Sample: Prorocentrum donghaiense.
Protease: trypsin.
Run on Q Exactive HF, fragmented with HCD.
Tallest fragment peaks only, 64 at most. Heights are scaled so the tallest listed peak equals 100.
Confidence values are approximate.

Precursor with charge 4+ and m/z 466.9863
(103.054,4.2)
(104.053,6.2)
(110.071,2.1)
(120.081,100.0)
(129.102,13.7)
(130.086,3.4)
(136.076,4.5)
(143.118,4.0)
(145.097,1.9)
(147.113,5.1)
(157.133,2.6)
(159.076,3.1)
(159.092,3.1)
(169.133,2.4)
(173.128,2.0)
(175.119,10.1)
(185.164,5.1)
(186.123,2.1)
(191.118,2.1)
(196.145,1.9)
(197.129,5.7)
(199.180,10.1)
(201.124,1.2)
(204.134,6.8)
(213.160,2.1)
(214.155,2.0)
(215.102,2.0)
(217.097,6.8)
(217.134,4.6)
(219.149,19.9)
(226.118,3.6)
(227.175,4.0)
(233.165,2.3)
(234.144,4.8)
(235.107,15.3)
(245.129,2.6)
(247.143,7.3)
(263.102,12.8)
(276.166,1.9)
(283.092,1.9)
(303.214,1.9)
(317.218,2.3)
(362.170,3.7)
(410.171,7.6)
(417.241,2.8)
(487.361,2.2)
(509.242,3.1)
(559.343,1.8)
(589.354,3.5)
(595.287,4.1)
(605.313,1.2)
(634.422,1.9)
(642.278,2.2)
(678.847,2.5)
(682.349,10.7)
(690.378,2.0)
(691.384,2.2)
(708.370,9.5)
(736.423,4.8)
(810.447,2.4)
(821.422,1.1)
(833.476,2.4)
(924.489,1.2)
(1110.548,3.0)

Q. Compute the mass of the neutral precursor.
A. The m/z less the proton mass (1.00728), all multiplied by 4, is 1863.916 Da.

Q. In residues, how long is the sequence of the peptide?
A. 15 residues.

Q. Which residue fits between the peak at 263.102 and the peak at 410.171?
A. Gap of 147.069 observed, consistent with residue mass 147.068 for phenylalanine (F).

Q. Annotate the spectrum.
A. imm F (120.081); FV-CO internal (219.149); a2 (235.107); b2 (263.102); y5 (682.349); y1 (175.119); b3 (410.171); FV internal (247.143); imm Y (136.076); DFV internal (362.170); b4 (509.242); y9 (1110.548); y11 2+ (678.847); y6 (810.447); VD internal (215.102); y2 (303.214); y7 (924.489); y10 2+ (605.313)

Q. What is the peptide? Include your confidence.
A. FDFVFVDANKSEYKR
ID confidence: 0.99

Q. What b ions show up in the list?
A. b2, b3 and b4.

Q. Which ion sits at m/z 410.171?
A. The annotation at m/z 410.171 is b3, which stands for the first 3 residues (FDF), charge 1+.

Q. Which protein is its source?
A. Caffeoyl-CoA O-methyltransferase (PCOR1329_LOCUS10927, A0ABN9QDI3, Prorocentrum cordatum), residues 244 to 258; it is shared, with other genes numbering 1.